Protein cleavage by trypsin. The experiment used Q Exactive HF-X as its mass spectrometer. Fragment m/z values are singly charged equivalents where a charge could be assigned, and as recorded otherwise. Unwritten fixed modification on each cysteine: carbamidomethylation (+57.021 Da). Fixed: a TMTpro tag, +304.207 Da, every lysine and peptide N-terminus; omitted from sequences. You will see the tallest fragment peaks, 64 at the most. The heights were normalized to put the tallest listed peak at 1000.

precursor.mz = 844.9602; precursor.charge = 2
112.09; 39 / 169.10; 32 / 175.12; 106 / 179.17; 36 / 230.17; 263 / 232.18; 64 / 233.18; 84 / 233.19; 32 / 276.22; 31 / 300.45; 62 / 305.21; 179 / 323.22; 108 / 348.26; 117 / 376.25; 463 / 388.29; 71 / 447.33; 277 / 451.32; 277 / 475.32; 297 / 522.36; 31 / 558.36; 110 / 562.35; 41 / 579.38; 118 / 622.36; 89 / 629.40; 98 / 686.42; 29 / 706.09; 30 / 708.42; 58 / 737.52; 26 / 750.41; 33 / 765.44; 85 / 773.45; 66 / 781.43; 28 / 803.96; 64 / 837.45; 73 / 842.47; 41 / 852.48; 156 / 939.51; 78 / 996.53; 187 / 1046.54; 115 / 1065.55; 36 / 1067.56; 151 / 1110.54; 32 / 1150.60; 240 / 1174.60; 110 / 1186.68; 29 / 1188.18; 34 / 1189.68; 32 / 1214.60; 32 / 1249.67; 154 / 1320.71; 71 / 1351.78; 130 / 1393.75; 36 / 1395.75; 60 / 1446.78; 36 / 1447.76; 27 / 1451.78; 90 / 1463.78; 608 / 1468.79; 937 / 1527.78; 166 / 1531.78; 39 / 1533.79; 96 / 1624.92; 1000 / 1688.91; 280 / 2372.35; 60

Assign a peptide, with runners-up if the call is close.
AVM[+15.9949]AGSSGEQK (high)

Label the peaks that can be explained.
451.32: y1, 579.38: y2, 708.42: y3, 765.44: y4, 852.48: y5, 939.51: y6, 996.53: y7, 1067.56: y8, 1214.60: y9, 376.25: b1, 475.32: b2, 622.36: b3, 750.41: b5, 837.45: b6, 1110.54: b9, 562.35: y2-17, 1150.60: y9-64, 1249.67: y10-64, 558.36: b3-64, 629.40: b4-64, 686.42: b5-64, 773.45: b6-64, 1046.54: b9-64, 1174.60: b10-64, 348.26: a1, 447.33: a2, 1688.91: p, 305.21: cleaved tag

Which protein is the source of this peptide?
Xin actin-binding repeat-containing protein 2 (XIRP2, A4UGR9), residues 1776 to 1786.

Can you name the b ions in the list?
b1, b2, b3, b5, b6 and b9.

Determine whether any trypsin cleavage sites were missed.
No site was missed.